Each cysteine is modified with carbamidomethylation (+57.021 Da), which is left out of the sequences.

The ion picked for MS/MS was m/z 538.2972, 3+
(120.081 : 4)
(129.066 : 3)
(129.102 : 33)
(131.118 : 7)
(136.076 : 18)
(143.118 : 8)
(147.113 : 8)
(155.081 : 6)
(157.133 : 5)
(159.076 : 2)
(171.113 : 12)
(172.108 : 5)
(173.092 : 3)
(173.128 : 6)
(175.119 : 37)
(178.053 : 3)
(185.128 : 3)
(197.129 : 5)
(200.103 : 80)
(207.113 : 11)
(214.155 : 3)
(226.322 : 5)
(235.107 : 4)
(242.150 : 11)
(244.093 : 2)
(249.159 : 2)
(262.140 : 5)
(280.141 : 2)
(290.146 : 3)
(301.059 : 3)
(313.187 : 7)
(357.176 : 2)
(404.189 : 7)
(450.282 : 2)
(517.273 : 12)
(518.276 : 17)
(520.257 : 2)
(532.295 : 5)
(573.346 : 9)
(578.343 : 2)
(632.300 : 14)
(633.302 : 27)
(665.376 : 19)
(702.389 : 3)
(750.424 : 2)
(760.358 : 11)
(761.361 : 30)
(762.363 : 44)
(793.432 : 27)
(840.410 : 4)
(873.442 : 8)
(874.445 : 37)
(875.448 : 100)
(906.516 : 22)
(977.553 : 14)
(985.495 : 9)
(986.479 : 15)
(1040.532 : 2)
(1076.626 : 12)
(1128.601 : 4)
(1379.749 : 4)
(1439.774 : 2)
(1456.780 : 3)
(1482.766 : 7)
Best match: LSQRPTVEELRER
Confidence: highly likely
Close rivals: none in contention
Calculated monoisotopic mass: 1611.8693 Da | Error: +0.3 ppm | Matched intensity: 12% | Cleavages seen: 4 of 12 | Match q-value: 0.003 | From protein: Phosphatase and actin regulator 1 (Phactr1, P62024) | Organism: Rattus norvegicus | Precursor neutral mass: 1611.870 Da
Fragment annotation:
y1 175.119
b6-18 665.376
y4 573.346
y12-17 1482.766
a2 173.128
prec-18^3 532.295
y9 1128.601
y5 702.389
b9 1040.532

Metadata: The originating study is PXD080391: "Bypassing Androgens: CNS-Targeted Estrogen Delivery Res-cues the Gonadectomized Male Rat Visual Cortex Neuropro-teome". The sample was obtained from Rattus norvegicus. Sample conditions: strain: Brown Norway; material: visual cortex. Enzymatic digestion was performed using trypsin. Instrument used: Orbitrap Exploris 480.